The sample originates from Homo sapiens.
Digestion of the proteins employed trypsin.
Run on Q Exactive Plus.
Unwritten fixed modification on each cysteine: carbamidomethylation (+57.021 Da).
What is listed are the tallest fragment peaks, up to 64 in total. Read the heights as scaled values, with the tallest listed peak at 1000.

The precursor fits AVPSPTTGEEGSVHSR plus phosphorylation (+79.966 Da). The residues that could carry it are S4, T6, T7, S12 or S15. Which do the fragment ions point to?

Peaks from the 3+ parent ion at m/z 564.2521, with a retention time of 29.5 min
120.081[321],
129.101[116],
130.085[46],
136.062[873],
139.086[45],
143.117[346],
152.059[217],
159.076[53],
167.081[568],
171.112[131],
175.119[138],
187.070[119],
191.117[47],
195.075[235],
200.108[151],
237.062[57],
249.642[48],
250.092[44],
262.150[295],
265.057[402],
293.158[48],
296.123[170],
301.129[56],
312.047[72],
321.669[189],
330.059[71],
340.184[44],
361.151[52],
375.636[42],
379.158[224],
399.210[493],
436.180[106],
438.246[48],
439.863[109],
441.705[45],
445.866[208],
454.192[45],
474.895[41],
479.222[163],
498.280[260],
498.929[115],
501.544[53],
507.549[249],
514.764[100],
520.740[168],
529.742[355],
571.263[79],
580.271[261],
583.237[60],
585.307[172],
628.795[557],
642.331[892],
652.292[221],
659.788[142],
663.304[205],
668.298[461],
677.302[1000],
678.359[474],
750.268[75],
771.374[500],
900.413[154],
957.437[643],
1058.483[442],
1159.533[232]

The modification lies on S4, hence AVPS(ph)PTTGEEGSVHSR. Take y11^2 at 580.271, y12^2 at 628.795 and y11 at 1159.533: this evidence fits S4 and not T6. Ion(s) y10^2 at 529.742, y12^2 at 628.795 and y10 at 1058.483: match for S4, no match for T7. The fragment evidence, y12^2 at 628.795, y6 at 642.331 and y9 at 957.437, agrees with S4 but not with S12.

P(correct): 0.99
Matched peaks:
175.119 → y1
262.150 → y2
399.210 → y3
200.108 → y3^2
498.280 → y4
249.642 → y4^2
585.307 → y5
293.158 → y5^2
642.331 → y6
321.669 → y6^2
771.374 → y7
900.413 → y8
957.437 → y9
479.222 → y9^2
1058.483 → y10
529.742 → y10^2
1159.533 → y11
580.271 → y11^2
628.795 → y12^2
507.549 → y14^3
171.112 → b2
441.705 → y8-H2O^2
520.740 → y10-H2O^2
571.263 → y11-H2O^2
663.304 → y13-H3PO4^2
143.117 → a2
159.076 → internal-TG
187.070 → internal-GE
237.062 → internal-PS(ph)-CO
265.057 → internal-PS(ph)